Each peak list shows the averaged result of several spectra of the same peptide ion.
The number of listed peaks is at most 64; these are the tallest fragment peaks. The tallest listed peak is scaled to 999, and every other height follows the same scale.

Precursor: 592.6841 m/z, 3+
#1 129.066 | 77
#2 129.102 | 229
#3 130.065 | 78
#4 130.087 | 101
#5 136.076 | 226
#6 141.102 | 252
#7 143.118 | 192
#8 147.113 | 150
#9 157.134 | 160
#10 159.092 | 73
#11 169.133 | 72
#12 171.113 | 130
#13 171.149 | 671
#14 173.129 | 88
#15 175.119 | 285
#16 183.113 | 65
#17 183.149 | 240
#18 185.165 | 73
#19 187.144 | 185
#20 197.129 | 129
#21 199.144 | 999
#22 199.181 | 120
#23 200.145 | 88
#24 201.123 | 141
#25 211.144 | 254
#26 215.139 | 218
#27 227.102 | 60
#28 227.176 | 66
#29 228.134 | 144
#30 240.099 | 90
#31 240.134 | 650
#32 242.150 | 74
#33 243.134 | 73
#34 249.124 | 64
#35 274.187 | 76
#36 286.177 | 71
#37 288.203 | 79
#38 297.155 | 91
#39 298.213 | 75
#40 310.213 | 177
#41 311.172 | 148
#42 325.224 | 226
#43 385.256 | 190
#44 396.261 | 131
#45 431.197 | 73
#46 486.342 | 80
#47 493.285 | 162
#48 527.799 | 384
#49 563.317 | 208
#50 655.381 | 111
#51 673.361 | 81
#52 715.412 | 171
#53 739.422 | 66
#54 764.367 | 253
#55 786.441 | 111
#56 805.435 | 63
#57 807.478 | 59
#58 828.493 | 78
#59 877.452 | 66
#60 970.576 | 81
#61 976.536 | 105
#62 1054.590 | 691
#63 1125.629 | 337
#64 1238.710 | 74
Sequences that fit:
  VVVPAAIAPEINDK(+71.04)IR	90%
Modifications: propionamide on K14; Backbone bonds with an ion: 4 of 15; Source protein: D-alanine--D-alanine ligase A (ddlA, P0A6J8); Residues: 268-283
Explained peaks:
ion	m/z
a2	171.149
y1	175.119
b2	199.144
b2 M+1	200.145
y2	288.203
b3	298.213

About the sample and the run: The sample was taken from Escherichia coli. MS/MS fragmentation: HCD.